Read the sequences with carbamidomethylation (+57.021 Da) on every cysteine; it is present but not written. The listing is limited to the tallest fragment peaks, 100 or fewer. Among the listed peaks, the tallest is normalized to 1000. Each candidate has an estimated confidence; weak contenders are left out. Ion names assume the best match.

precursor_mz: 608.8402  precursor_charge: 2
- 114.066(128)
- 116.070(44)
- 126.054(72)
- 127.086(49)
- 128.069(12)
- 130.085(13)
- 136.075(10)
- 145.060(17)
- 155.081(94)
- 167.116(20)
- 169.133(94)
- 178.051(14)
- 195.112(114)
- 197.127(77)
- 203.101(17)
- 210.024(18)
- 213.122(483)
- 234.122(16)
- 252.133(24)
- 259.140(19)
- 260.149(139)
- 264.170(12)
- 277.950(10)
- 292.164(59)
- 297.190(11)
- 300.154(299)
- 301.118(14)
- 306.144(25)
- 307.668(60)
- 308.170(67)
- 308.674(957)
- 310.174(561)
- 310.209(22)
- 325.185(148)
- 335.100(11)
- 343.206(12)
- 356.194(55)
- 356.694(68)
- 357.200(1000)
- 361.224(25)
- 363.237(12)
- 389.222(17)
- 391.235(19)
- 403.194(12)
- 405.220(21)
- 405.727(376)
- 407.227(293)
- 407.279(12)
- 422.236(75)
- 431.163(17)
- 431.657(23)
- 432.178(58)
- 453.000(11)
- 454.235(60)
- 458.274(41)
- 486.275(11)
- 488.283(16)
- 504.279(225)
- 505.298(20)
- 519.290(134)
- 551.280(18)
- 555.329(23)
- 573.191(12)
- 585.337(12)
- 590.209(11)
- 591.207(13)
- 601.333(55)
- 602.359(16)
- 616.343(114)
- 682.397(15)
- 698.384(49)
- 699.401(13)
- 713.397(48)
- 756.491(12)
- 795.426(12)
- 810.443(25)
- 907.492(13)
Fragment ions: 116.070: y1 | 169.133: a2 | 195.112: y2-H2O | 197.127: b2 | 213.122: y2 | 292.164: y3-H2O | 297.190: a3 | 310.174: y3 | 325.185: b3 | 407.227: y4 | 422.236: b4 | 504.279: y5 | 519.290: b5 | 601.333: y6 | 616.343: b6 | 698.384: y7 | 713.397: b7 | 795.426: y8 | 810.443: b8 | 907.492: b9
Peptide call: PVQPPPPPPPPP
P(correct): 90%
Calculated monoisotopic mass: 1215.6652 Da | Cleavages seen: 10 of 11 | Observed mass: 1215.666 Da | Residues the ladder does not order: P1-V2

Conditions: Species: Homo sapiens. Recorded for this sample: material: urine; clinical group: healthy; extract: endogenous peptide fraction (ultrafiltrate); fraction: fraction 3-5; method: LC-MS/MS, Q Exactive. Fragmentation used: HCD.